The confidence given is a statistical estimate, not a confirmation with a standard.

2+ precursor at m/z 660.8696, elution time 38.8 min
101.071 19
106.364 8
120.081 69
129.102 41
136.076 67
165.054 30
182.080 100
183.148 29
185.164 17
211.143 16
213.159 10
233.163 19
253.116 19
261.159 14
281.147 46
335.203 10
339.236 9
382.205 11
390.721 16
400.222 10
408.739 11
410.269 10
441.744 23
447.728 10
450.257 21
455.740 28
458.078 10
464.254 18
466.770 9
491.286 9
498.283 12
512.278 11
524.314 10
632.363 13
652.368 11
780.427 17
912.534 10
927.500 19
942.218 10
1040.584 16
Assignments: 182.080 (y1 +Y); 281.147 (y2 +V); 211.143 (b2 +PL); 339.236 (b3 +K); 410.269 (b4 +A); 524.314 (b5 +N); 652.368 (b6 +Q); 780.427 (b7 +Q); 390.721 (b7²⁺); 927.500 (b8 +F); 464.254 (b8²⁺); 1040.584 (b9 +L); 382.205 (b7-NH3²⁺); 455.740 (b8-NH3²⁺); 512.278 (b9-NH3²⁺); 183.148 (a2); 185.164 (internal-LV-CO); 213.159 (internal-LV); 233.163 (internal-FL-CO); 261.159 (internal-FL); 101.071 (immonium Q); 120.081 (immonium F); 136.076 (immonium Y)
Sequence: PLKANQQFLVY [99%]
Mods: none | Intensity explained: 70% | Cleavages seen: 9 of 10 | Species: Homo sapiens | Observed mass: 1319.725 Da

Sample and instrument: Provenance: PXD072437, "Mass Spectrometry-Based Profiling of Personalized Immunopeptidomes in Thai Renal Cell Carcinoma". Derived from Homo sapiens. Recorded for this sample: material: kidney tumour tissue; clinical group: renal cell carcinoma; extract: HLA class I immunopeptides (W6/32 immunoprecipitation); fraction: 4. The peptides were not produced by a protease digestion step. MS/MS acquired on Q Exactive HF.